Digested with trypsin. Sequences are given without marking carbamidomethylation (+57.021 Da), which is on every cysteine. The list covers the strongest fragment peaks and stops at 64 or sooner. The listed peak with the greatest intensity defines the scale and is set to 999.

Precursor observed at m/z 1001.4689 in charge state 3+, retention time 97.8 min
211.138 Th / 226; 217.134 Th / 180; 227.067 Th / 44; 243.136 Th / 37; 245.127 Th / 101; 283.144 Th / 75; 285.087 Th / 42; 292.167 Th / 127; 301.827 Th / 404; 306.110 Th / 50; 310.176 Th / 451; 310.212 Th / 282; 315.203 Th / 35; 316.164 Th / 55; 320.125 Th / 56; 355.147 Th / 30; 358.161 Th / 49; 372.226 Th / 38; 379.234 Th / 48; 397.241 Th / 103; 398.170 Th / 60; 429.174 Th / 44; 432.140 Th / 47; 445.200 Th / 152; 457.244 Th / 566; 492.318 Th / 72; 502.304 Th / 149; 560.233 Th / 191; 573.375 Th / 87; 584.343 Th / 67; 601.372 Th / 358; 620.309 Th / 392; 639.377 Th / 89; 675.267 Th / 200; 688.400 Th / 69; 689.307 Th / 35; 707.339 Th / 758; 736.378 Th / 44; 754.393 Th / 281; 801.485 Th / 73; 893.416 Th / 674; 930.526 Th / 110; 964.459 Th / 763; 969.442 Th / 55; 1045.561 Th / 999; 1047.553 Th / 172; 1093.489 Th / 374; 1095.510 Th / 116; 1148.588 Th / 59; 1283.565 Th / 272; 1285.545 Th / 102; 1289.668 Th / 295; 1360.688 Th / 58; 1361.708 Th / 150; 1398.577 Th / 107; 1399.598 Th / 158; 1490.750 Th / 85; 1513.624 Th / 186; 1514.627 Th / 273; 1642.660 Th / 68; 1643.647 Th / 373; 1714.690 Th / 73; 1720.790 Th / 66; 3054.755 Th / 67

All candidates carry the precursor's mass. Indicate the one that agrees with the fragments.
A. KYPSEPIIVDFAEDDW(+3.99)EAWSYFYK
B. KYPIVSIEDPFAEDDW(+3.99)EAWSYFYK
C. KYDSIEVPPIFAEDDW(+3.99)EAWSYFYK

Candidate B.

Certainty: highly likely
Explained peaks: 1045.561 [b9] | 964.459 [y7] | 707.339 [y5] | 893.416 [y6] | 457.244 [y3] | 310.176 [y2] | 620.309 [y4] | 1093.489 [y8] | 601.372 [b5] | 1289.668 [b11] | 310.212 [internal-PIV] | 1514.627 [y11 13C] | 1283.565 [y9] | 560.233 [internal-PFAED] | 1513.624 [y11] | 217.134 [internal-PF-CO] | 502.304 [b4] | 292.167 [b2] | 930.526 [b8] | 1398.577 [y10] | 397.241 [internal-PIVS] | 245.127 [internal-PF] | 573.375 [a5] | 801.485 [b7] | 688.400 [b6] | 1642.660 [y12] | 584.343 [b5-NH3] | 398.170 [internal-SYF] | 1360.688 [b12] | 320.125 [internal-W(+3.99)E] | 316.164 [internal-PFA] | 306.110 [internal-DW(+3.99)] | 358.161 [internal-IED] | 736.378 [b13-H2O^2] | 243.136 [internal-IE]